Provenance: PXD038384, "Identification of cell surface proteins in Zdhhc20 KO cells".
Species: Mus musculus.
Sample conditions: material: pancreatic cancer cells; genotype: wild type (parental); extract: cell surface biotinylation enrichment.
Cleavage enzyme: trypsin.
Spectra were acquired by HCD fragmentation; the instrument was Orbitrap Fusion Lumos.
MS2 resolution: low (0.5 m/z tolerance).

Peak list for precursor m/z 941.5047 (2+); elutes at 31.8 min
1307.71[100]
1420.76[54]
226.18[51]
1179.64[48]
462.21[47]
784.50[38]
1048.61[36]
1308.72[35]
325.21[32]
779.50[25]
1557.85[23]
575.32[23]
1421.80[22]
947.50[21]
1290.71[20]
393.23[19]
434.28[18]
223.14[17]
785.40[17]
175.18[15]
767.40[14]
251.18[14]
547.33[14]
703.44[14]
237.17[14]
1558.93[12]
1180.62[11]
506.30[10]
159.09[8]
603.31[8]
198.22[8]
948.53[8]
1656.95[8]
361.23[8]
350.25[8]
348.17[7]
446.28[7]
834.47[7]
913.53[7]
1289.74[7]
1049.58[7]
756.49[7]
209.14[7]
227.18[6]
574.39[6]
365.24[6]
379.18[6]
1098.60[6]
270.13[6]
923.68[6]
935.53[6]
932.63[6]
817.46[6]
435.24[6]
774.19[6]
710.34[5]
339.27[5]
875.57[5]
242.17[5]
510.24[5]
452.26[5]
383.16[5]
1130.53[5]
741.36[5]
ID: PQVHIQMTYPLQGLTR
Estimated confidence: 0.99
Modifications: none; Elemental formula: C84H136N24O23S; Monoisotopic mass: 1880.9931 Da; Explained intensity: 75%; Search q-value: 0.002; Source protein: Cell adhesion molecule 1 (Cadm1, Q8R5M8); Protein's organism: Mus musculus; Measured neutral mass: 1880.995 Da; Residues whose order the peaks leave open: P1-Q2, P10-L11, G13-T15
Peak annotations: 175.18 y1; 198.22 a2; 209.14 b2-NH3; 226.18 b2; 325.21 b3; 434.28 a4; 446.28 y4; 462.21 b4; 547.33 a5; 574.39 y5; 575.32 b5; 703.44 b6; 767.40 y7-NH3; 779.50 y13++; 784.50 y7; 785.40 y7 M+1; 817.46 b7-NH3; 834.47 b7; 932.63 precursor-H2O++; 935.53 b8; 947.50 y8; 948.53 y8 M+1; 1048.61 y9; 1049.58 y9 M+1; 1098.60 b9; 1179.64 y10; 1180.62 y10 M+1; 1289.74 y11-H2O; 1290.71 b11-H2O or y11-NH3; 1307.71 y11; 1420.76 y12; 1421.80 y12 M+1; 1557.85 y13; 1558.93 y13 M+1; 1656.95 y14